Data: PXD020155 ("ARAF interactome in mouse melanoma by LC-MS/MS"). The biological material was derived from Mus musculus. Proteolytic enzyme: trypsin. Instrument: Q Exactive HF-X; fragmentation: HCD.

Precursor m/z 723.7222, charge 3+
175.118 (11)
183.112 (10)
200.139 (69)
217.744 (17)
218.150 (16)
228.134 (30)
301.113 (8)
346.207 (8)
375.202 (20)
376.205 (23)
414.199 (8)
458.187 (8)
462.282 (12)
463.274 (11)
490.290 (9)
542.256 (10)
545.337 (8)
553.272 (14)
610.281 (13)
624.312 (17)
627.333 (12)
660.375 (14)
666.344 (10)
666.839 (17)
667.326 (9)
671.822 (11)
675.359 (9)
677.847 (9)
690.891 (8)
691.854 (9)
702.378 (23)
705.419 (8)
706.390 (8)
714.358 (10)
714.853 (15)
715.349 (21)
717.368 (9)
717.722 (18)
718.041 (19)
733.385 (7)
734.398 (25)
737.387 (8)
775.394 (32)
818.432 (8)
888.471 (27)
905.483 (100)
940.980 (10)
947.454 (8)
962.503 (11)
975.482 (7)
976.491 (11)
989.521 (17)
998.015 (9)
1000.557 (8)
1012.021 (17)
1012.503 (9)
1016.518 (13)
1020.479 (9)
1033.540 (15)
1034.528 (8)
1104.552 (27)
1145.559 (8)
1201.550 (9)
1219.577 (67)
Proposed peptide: LW[+15.9949]RDGRGAAQNIIPASTGAAK
Estimated confidence: 0.35
Peak identities:
175.118 (11) "unassigned"
183.112 (10) "unassigned"
200.139 (69) "y2-H2O"
217.744 (17) "unassigned"
218.150 (16) "y2"
228.134 (30) "unassigned"
301.113 (8) "unassigned"
346.207 (8) "y4"
375.202 (20) "unassigned"
376.205 (23) "unassigned"
414.199 (8) "unassigned"
458.187 (8) "unassigned"
462.282 (12) "unassigned"
463.274 (11) "unassigned"
490.290 (9) "unassigned"
542.256 (10) "unassigned"
545.337 (8) "unassigned"
553.272 (14) "unassigned"
610.281 (13) "unassigned"
624.312 (17) "unassigned"
627.333 (12) "unassigned"
660.375 (14) "unassigned"
666.344 (10) "unassigned"
666.839 (17) "unassigned"
667.326 (9) "unassigned"
671.822 (11) "unassigned"
675.359 (9) "unassigned"
677.847 (9) "b12^2"
690.891 (8) "unassigned"
691.854 (9) "unassigned"
702.378 (23) "y8"
705.419 (8) "unassigned"
706.390 (8) "unassigned"
714.358 (10) "unassigned"
714.853 (15) "unassigned"
715.349 (21) "unassigned"
717.368 (9) "unassigned"
717.722 (18) "p-H2O^3"
718.041 (19) "p-NH3^3"
733.385 (7) "unassigned"
734.398 (25) "b13^2"
737.387 (8) "unassigned"
775.394 (32) "unassigned"
818.432 (8) "b15^2"
888.471 (27) "unassigned"
905.483 (100) "unassigned"
940.980 (10) "b18^2"
947.454 (8) "unassigned"
962.503 (11) "unassigned"
975.482 (7) "unassigned"
976.491 (11) "b19^2"
989.521 (17) "unassigned"
998.015 (9) "unassigned"
1000.557 (8) "unassigned"
1012.021 (17) "b20^2"
1012.503 (9) "unassigned"
1016.518 (13) "unassigned"
1020.479 (9) "unassigned"
1033.540 (15) "unassigned"
1034.528 (8) "unassigned"
1104.552 (27) "unassigned"
1145.559 (8) "unassigned"
1201.550 (9) "unassigned"
1219.577 (67) "unassigned"